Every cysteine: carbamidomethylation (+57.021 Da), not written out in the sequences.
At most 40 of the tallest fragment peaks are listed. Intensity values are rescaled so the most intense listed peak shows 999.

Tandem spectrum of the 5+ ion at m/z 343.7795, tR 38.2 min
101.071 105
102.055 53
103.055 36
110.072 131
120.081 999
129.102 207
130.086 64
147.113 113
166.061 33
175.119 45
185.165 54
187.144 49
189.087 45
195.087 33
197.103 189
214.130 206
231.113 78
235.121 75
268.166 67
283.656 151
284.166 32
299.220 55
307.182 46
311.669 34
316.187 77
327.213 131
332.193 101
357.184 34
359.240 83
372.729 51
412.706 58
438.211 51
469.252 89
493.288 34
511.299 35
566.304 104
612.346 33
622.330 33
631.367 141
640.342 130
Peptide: GRLPSEFSQFPHGQK (confident, 99%)
PTMs: none; Elemental formula: C77H115N23O22; Monoisotopic mass: 1713.8587 Da; Precursor error: +1.4 ppm; Explained intensity: 77%; Observed mass: 1713.861 Da; Stretches of unproven order: G1-R2, P4-S5, F7-F10, G13-Q14
Peak annotations: 101.071 (imm(Q)) | 102.055 (imm(E)) | 110.072 (imm(H)) | 120.081 (imm(F)) | 129.102 (y1-H2O) | 130.086 (y1-NH3) | 147.113 (y1) | 195.087 (int HG) | 197.103 (b2-NH3) | 214.130 (b2) | 235.121 (int PH) | 283.656 (y5++) | 299.220 (a3) | 311.669 (b6-H2O++) | 327.213 (b3) | 332.193 (y3) | 412.706 (y7-NH3++) | 469.252 (y4) | 493.288 (b5-H2O) | 511.299 (b5) | 566.304 (y5) | 612.346 (a6) | 622.330 (b6-H2O) | 640.342 (b6)

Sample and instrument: The analysed material came from Homo sapiens. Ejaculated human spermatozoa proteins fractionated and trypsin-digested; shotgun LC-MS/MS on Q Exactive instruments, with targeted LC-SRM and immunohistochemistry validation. Cleavage enzyme: trypsin. Fragmentation: HCD.